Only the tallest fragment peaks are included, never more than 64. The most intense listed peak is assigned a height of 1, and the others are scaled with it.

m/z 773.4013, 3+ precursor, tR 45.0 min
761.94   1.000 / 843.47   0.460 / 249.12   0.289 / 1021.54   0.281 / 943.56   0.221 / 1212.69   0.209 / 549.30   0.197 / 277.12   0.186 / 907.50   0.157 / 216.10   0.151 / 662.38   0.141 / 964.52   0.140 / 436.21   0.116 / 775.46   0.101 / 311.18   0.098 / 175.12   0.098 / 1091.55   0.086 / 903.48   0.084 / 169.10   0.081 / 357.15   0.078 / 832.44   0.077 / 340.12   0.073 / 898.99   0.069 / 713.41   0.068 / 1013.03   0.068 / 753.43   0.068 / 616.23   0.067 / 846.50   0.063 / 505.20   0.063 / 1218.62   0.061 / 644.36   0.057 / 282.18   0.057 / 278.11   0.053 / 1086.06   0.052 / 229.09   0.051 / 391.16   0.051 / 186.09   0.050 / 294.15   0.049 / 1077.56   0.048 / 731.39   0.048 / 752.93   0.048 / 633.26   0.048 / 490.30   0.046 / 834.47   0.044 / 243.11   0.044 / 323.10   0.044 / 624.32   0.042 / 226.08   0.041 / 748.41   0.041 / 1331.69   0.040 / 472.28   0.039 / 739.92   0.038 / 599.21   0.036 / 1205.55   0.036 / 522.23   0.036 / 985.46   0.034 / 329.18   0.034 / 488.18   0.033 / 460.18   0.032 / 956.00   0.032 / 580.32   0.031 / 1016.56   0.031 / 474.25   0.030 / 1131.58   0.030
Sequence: FENNQYPGRPATPALILSSSR
Certainty: 99%
Monoisotopic mass: 2317.1815 Da
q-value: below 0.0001
Stretches of unproven order: G8-R9, P10-T12
Explained peaks: 169.10 [PA internal], 175.12 [y1], 229.09 [NN internal], 243.11 [NQ internal], 249.12 [a2], 277.12 [b2], 282.18 [PAL internal], 311.18 [PGR internal], 357.15 [NNQ internal], 391.16 [b3], 436.21 [y4], 472.28 [y9^2+], 474.25 [YPGR internal], 488.18 [b4-17], 505.20 [b4], 549.30 [y5], 580.32 [PGRPAT internal], 616.23 [b5-17], 633.26 [b5], 662.38 [y6], 713.41 [y14^2+], 752.93 [y15-18^2+], 753.43 [y15-17^2+], 761.94 [y15^2+], 775.46 [y7], 834.47 [y16-18^2+], 843.47 [y16^2+], 846.50 [y8], 898.99 [y17-17^2+], 907.50 [y17^2+], 943.56 [y9], 956.00 [y18-17^2+], 964.52 [y18^2+], 1013.03 [y19-17^2+], 1021.54 [y19^2+], 1077.56 [y20-17^2+], 1086.06 [y20^2+], 1212.69 [y12]
Likely co-fragmented peptide: SQLSDLATSPDIATK, charge 2, m/z 773.90; its peaks: 216.10 [b2], 329.18 [b3], 644.36 [y6], 731.39 [y7], 832.44 [y8], 903.48 [y9], 1016.56 [y10], 1131.58 [y11], 1218.62 [y12]

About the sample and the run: Biological source: Phaeodactylum tricornutum. The proteins underwent trypsin digestion. Source instrument: Q Exactive Plus.